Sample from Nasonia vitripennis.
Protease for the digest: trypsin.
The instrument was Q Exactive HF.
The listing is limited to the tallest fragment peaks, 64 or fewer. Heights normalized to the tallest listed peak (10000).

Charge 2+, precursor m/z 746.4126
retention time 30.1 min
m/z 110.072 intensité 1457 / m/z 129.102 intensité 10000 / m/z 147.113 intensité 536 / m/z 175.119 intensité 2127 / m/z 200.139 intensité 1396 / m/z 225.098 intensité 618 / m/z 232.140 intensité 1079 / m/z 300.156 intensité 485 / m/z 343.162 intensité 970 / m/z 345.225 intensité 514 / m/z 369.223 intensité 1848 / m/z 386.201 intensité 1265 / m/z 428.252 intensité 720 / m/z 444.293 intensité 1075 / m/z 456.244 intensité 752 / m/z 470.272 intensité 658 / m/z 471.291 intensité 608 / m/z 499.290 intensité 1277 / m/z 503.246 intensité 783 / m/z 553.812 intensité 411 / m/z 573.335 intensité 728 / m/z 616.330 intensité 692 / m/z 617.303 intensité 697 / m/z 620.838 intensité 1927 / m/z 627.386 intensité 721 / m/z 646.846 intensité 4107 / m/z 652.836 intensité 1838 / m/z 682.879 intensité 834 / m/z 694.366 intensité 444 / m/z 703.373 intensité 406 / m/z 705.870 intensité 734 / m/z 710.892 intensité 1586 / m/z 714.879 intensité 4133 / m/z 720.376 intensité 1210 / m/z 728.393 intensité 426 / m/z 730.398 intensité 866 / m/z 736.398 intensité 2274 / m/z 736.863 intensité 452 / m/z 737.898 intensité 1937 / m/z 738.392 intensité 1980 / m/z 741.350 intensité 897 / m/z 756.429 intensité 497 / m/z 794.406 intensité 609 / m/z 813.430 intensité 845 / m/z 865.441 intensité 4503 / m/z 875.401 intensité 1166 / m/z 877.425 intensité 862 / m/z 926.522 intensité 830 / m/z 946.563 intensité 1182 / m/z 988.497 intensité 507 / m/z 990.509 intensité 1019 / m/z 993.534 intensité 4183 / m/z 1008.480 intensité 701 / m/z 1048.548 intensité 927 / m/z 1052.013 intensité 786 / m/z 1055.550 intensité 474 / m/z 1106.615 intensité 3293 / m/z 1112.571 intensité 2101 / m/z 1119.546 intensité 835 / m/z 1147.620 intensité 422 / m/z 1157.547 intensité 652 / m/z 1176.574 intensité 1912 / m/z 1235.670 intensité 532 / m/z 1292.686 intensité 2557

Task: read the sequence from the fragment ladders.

Precursor m/z = 746.4126, charge = 2+, neutral mass = 1490.811 Da.

y ions, from the C-terminus, starting at water plus a proton (19.018):
y1 175.119: +156.101 = R
y2 232.140: +57.021 = G
y3 345.225: +113.085 = L/I
y4 444.293: +99.068 = V
y5 573.335: +129.042 = E
y6 736.398: +163.063 = Y
y7 865.441: +129.043 = E
y8 993.534: +128.093 = K
y9 1106.615: +113.081 = L/I
y10 1235.670: +129.055 = E
y11 1292.686: +57.016 = G
From the last y ion to the whole peptide (MH+): 199.13 = possibly A + K (order not shown)

b series (read from the N-terminus; start 1.007, a proton):
b2 200.139: +199.132 = possibly A + K (order not shown)
b(n) 386.201: +186.062 = possibly W, or A + D, or E + G (order not shown)
b(n) 499.290: +113.089 = L/I
b(n) 627.386: +128.096 = K
b(n) 756.429: +129.043 = E

So far the sequence reads <gap 199.132>GELKEYEVLGR, with masses in place of the unread parts. L stands for leucine or isoleucine, which have the same mass.

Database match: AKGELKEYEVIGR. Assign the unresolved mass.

Gap 199.132 -> AK (199.132)
Peptide mass: 1490.809 Da (calculated).

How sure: 99%
Labelled peaks:
y1 175.119
y2 232.140
y3 345.225
y4 444.293
y5 573.335
y6 736.398
y7 865.441
y8 993.534
y9 1106.615
y9^2 553.812
y10 1235.670
y11 1292.686
y11^2 646.846
y12^2 710.892
b2 200.139
b4 386.201
b5 499.290
b6 627.386
b7 756.429
a5 471.291
prec-NH3^2 737.898
internal GEL 300.156
internal KGEL 428.252